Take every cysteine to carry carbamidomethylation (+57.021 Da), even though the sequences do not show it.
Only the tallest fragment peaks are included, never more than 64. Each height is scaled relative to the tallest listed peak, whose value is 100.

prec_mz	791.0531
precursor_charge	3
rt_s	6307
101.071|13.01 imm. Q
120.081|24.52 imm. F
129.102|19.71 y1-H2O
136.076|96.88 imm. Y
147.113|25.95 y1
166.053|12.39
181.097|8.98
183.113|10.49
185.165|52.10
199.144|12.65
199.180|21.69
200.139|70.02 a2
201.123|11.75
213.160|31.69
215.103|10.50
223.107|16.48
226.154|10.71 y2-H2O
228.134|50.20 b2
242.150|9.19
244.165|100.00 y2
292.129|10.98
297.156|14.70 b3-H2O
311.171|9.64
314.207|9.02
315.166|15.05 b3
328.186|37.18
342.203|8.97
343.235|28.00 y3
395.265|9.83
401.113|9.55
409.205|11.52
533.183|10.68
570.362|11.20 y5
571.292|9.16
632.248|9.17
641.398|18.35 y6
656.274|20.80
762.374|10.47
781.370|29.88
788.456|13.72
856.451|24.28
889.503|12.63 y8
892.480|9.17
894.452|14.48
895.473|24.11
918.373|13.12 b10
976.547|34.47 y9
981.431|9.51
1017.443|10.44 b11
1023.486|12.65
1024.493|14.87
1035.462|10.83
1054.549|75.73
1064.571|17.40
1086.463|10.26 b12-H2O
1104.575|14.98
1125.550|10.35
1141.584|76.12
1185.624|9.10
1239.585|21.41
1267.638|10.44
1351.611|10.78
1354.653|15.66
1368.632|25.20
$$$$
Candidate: NLSASGDSADVSYQSTFANIVPK
Posterior probability: 99%
Other contenders: n/a
Calculated mass: 2370.1339 Da; Mass error: +1.5 ppm; Share of listed intensity explained: 42%; Backbone bonds with an ion: 11 of 22; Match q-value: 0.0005; Precursor neutral mass: 2370.137 Da

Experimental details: The peptides come from proteins digested with trypsin. Fragmentation was carried out by HCD.